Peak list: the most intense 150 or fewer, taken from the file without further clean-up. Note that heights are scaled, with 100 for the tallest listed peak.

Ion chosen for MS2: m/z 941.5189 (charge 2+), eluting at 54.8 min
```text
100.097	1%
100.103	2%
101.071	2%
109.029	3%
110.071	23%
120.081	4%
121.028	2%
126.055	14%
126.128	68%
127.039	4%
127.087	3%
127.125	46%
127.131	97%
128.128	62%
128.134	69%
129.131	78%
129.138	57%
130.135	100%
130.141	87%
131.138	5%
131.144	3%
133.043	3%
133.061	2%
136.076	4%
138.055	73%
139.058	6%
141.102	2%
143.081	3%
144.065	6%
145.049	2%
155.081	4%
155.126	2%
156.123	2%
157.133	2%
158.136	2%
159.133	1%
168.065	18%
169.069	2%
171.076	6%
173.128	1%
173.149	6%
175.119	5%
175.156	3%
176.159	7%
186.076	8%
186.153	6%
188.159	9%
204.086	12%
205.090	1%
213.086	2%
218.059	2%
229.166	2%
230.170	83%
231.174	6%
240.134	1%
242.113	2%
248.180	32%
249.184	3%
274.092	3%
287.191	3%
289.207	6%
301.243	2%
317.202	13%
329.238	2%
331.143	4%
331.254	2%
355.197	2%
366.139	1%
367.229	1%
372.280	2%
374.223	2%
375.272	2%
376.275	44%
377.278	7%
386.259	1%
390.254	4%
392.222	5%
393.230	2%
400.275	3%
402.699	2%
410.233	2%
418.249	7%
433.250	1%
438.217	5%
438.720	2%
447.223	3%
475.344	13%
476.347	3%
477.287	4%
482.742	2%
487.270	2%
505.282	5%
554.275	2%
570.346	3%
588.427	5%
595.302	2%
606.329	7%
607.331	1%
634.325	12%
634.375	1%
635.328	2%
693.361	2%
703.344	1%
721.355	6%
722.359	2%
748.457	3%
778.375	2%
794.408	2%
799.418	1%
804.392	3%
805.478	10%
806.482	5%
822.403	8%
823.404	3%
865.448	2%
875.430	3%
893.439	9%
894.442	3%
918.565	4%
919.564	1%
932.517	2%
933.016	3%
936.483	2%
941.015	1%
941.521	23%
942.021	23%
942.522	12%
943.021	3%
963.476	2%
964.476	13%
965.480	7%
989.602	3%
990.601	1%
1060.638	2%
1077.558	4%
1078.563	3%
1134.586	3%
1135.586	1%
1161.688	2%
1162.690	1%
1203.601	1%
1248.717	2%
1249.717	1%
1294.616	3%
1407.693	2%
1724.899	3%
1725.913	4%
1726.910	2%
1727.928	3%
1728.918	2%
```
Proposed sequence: (tmt)-STSESTAALGC(cam)LVK(tmt)
Est. probability: 99%
Modified residues: a TMT 6/10/11-plex tag on the N-terminus, carbamidomethylation on C11 and a TMT 6/10/11-plex tag on K14; Elemental formula: C74[13C]8H142N18[15N]2O27S; Calculated monoisotopic mass: 1881.0283 Da; Matched intensity: 74%; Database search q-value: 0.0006; Neutral mass: 1881.023 Da; Order not fixed by the main ion series: none
Interpreted peaks:
- reporter ion, 126.128
- reporter ion, 127.125
- reporter ion, 127.131
- reporter ion, 128.128
- reporter ion, 128.134
- reporter ion, 129.131
- reporter ion, 129.138
- reporter ion, 130.135
- reporter ion, 130.141
- reporter ion, 131.138
- reporter ion, 131.144
- imm. C(cam), 133.043
- cleaved tag, 230.170
- cleaved tag iso1, 231.174
- a1, 289.207
- b1, 317.202
- int(LGC(cam)), 331.143
- y1, 376.275
- y1 iso1, 377.278
- a2, 390.254
- b2, 418.249
- y2, 475.344
- y2 iso1, 476.347
- a3, 477.287
- b3-H2O, 487.270
- b3, 505.282
- y3, 588.427
- a4, 606.329
- a4 iso1, 607.331
- b4, 634.325
- b4 iso1, 635.328
- a5, 693.361
- b5-H2O, 703.344
- b5, 721.355
- b5 iso1, 722.359
- y4, 748.457
- a6, 794.408
- b6-H2O, 804.392
- y5, 805.478
- y5 iso1, 806.482
- b6, 822.403
- b6 iso1, 823.404
- a7, 865.448
- b7-H2O, 875.430
- b7, 893.439
- b7 iso1, 894.442
- y6, 918.565
- y6 iso1, 919.564
- prec-H2O^2+, 932.517
- prec-H2O^2+ iso1, 933.016
- a8, 936.483
- prec^2+, 941.521
- prec^2+ iso1, 942.021
- prec^2+ iso2, 942.522
- prec^2+ iso3, 943.021
- b8, 964.476
- b8 iso1, 965.480
- y7, 989.602
- y7 iso1, 990.601
- y8, 1060.638
- b9, 1077.558
- b9 iso1, 1078.563
- b10, 1134.586
- b10 iso1, 1135.586
- y9, 1161.688
- y9 iso1, 1162.690
- y10, 1248.717
- y10 iso1, 1249.717
- b11, 1294.616
- b12, 1407.693

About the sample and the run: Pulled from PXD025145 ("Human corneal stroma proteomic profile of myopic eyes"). The analysed material came from Homo sapiens. Cross-sectional case-control study comparing the corneal stroma proteome of eyes with low versus high myopia, using lenticules removed during small incision lenticule extraction surgery. Nine eyes per group were pooled into three mixtures per group, labelled with TMT and analysed together in one multiplex split into fractions; key proteins were validated by PRM. Conditions of this sample: run type: fraction series; material: corneal stroma tissue (surgical lenticule); clinical group: myopia; tmt channels: low myopia (3 pools) and high myopia (3 pools); fraction: fraction 14. Proteolysis was carried out with trypsin. The spectra come from Q Exactive, and fragmentation was by HCD.